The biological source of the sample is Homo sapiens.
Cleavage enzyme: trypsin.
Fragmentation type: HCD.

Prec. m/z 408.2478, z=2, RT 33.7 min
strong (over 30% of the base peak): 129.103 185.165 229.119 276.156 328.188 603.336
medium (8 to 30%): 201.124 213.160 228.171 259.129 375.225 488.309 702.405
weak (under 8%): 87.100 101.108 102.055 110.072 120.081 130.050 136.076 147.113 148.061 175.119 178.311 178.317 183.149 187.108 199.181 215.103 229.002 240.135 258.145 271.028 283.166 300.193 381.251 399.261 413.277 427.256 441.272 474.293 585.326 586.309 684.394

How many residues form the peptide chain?
Length: 7 residues.

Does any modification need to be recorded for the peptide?
The answer is no.

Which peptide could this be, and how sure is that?
* IVDLVKE (prob. 99%)

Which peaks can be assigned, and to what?
a2 185.17
y2 276.16
y5 603.34
b3 328.19
internal-DL 229.12
y6 702.41
internal-VK 228.17
b2 213.16
y3 375.23
internal-DL-CO 201.12
y4 488.31
y2-NH3 259.13
internal-VDLV 427.26
y1 148.06
y5-H2O 585.33
internal-VD 215.10
internal-VD-CO 187.11
y2-H2O 258.15
a3 300.19
a4 413.28
b4 441.27
y1-H2O 130.05
y6-H2O 684.39
y5-NH3 586.31
imm. K 101.11
imm. E 102.06

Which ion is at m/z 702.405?
m/z 702.405 represents y6, namely the last 6 residues (VDLVKE), charge 1+.

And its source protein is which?
Alpha-1-antitrypsin (SERPINA1, P01009), residues 193 to 199.

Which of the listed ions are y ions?
y1, y2, y3, y4, y5 and y6.